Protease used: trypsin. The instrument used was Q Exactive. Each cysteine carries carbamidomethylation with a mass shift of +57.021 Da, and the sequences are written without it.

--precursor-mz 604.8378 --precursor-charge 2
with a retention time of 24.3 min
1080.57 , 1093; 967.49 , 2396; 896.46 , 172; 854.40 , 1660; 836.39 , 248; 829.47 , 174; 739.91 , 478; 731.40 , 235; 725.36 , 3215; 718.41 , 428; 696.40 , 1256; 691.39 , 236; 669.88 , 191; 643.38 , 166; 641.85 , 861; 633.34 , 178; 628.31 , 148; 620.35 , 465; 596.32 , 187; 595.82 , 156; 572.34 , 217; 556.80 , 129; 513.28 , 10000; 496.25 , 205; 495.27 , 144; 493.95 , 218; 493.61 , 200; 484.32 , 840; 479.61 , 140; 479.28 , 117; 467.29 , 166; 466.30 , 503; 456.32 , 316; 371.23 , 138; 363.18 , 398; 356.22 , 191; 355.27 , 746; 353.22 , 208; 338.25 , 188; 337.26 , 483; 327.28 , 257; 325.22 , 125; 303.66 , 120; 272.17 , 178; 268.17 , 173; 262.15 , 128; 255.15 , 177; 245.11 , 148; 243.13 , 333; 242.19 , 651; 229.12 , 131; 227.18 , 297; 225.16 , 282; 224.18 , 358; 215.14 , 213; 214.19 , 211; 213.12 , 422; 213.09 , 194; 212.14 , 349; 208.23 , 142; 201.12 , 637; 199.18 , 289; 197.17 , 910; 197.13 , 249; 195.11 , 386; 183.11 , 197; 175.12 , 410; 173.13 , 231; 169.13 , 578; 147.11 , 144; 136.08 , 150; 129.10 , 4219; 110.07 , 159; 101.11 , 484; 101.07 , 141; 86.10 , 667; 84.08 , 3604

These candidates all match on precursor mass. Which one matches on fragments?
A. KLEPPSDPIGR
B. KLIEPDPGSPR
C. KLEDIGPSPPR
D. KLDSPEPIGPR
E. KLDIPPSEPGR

Option B.

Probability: 99%
Fragment ions: 175.12 (y1) | 272.17 (y2) | 513.28 (y5) | 628.31 (y6) | 725.36 (y7) | 363.18 (y7++) | 854.40 (y8) | 967.49 (y9) | 1080.57 (y10) | 242.19 (b2) | 355.27 (b3) | 484.32 (b4) | 696.40 (b6) | 255.15 (y2-NH3) | 495.27 (y5-H2O) | 496.25 (y5-NH3) | 836.39 (y8-H2O) | 224.18 (b2-H2O) | 225.16 (b2-NH3) | 337.26 (b3-H2O) | 338.25 (b3-NH3) | 466.30 (b4-H2O) | 101.11 (a1) | 214.19 (a2) | 327.28 (a3) | 456.32 (a4) | 596.32 (prec-NH3++) | 199.18 (internal LI-CO) | 213.09 (internal PD) | 215.14 (internal IE-CO) | 227.18 (internal LI) | 243.13 (internal IE) | 356.22 (internal LIE) | 84.08 (immonium K-NH3) | 86.10 (immonium L/I)